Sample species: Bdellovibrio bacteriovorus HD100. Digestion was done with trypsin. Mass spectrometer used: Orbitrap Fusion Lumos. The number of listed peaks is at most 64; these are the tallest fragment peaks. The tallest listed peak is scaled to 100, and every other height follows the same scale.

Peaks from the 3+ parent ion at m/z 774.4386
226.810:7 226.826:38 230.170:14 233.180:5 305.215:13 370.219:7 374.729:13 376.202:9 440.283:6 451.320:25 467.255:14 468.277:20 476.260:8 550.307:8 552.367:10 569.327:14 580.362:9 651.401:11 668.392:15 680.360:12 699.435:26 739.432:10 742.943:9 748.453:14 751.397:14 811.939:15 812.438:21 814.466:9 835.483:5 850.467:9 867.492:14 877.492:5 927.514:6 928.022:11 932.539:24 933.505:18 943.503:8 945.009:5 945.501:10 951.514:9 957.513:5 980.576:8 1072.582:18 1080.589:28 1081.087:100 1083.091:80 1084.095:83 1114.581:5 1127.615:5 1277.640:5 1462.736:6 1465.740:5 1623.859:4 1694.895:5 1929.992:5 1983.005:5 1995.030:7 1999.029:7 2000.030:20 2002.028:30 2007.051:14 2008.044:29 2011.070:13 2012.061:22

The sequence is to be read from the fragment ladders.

The uncharged mass of the precursor at m/z 774.4386 (3+) is 2320.294 Da.

Reading from the C-terminal end, the y series starts at water plus a proton (19.018):
y1 451.320: +432.302 = K(+304.21)
y2 552.367: +101.047 = T
y3 699.435: +147.068 = F
y4 814.466: +115.031 = D
y5 943.503: +129.037 = E
How far from the last y ion to MH+? 1377.80 = an unassigned stretch

b series, N-terminal residue first, counted from a proton (1.007):
b1 468.277: +467.270 = Y with the terminal +304.21
b2 569.327: +101.050 = T
b3 668.392: +99.065 = V
b4 739.432: +71.040 = A
b5 867.492: +128.060 = Q
b6 980.576: +113.084 = L/I

b 980.576 plus y 943.503 differs from the neutral mass plus two protons by 398.23 = an unassigned stretch

These singly charged ions give only part of the sequence: (+304.21)-YTVAQL(398.23 Da)EDFTK(+304.21). I and L are not distinguished.

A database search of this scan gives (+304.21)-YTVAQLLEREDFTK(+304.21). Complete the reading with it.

LER accounts for the 398.23 gap (calc. 398.228).
Peptide mass: 2320.292 Da (calculated).

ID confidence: 99%
Annotated peaks:
y3 699.44
y1 451.32
b11^2 iso1 812.44
b1 468.28
b11^2 811.94
b3 668.39
b5 867.49
b2 569.33
intact tag 305.22
y13^2 iso1 928.02
b4 739.43
y2 552.37
b5-NH3 850.47
y4 814.47
y5 943.50
b6 980.58
y6^2 550.31
y13^2 927.51
a1 440.28
Another precursor seems to contribute: (+304.21)-LM(+15.99)DAVTYYLPSPAEK(+304.21) (3+), giving y2 580.36, y3 651.40, b3 680.36, y4 748.45, b4 751.40, y5 835.48, y6 932.54, b6 951.51, b7 1114.58, b8 1277.64